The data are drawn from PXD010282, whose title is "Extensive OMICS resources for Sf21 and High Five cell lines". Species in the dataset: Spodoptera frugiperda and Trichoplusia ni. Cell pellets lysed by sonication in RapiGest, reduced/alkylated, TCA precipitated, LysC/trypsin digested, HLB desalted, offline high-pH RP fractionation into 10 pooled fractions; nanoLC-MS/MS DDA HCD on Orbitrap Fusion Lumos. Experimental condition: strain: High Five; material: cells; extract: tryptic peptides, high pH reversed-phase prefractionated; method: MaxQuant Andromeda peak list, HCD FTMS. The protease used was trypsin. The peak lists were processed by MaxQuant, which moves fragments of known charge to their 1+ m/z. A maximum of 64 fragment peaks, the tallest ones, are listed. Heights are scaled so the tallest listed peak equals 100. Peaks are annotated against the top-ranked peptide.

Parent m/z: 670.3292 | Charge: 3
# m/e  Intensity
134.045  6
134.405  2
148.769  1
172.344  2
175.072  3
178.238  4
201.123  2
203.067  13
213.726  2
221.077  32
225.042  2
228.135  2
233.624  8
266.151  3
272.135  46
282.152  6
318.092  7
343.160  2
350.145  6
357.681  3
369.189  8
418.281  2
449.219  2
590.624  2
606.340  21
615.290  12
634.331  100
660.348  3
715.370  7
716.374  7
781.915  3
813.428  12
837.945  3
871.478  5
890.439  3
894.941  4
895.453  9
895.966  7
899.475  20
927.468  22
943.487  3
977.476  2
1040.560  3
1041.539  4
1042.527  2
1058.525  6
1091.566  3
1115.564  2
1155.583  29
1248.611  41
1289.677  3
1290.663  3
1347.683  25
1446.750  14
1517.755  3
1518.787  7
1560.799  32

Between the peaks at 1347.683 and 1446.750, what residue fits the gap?
Subtraction gives 99.067, which matches the residue mass of valine (V) (99.068).

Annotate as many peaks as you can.
134.045 [y(1)], 221.077 [y(2)], 272.135 [b(2)], 369.189 [b(3)], 233.624 [b(4)^2], 282.152 [b(5)^2], 634.331 [b(6)], 899.475 [b(9)], 1248.611 [b(12)], 1347.683 [b(13)], 1446.750 [b(14)], 1560.799 [b(15)], 203.067 [y(2)-H2O], 318.092 [y(3)-H2O], 449.219 [b(4)-NH3], 357.681 [b(7)-NH3^2], 715.370 [b(14)-NH3^2], 606.340 [a(6)], 871.478 [a(9)], 228.135 [NL internal], 266.151 [PPA internal], 343.160 [NLD internal], 350.145 [PHD internal], 615.290 [PPAPHD internal]

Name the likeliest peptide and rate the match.
RDPPPAPPAPHDVVNLDSD [high, 99%]